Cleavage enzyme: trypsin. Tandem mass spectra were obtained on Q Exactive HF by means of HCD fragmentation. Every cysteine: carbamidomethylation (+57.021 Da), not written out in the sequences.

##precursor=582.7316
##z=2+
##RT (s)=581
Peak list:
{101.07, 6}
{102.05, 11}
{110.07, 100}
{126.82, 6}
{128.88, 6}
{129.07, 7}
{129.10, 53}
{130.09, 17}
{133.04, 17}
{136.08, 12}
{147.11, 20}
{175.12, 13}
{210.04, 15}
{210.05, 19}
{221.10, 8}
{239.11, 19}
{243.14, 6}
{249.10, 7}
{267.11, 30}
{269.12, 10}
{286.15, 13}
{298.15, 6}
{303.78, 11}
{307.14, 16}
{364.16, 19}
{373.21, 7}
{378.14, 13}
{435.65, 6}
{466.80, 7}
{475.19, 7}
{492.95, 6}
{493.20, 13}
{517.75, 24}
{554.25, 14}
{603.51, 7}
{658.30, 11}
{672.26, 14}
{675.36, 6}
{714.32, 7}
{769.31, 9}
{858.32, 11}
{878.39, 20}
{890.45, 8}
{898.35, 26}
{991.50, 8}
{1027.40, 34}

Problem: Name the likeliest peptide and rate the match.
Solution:
#1 HEEFEEGCK 99%

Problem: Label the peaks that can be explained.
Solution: 147.11 y1 +K; 307.14 y2 +C; 364.16 y3 +G; 493.20 y4 +E; 769.31 y6 +FE; 898.35 y7 +E; 1027.40 y8 +E; 267.11 b2 +HE; 672.26 b5 +EFE; 858.32 b7 +EG; 129.10 y1-H2O; 130.09 y1-NH3; 475.19 y4-H2O; 249.10 b2-H2O; 378.14 b3-H2O; 239.11 a2; 102.05 immonium E; 110.07 immonium H; 133.04 immonium C(cam)

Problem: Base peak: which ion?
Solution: At m/z 110.07: immonium H, corresponding to the immonium ion of histidine.

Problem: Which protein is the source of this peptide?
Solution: Glyoxalase domain-containing protein 4-like (LOC116293620, A0A6P8HPE6, Actinia tenebrosa), residues 34 to 42.

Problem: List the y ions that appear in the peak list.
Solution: y1, y2, y3, y4, y6, y7 and y8.

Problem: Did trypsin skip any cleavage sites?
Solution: Missed cleavages: none.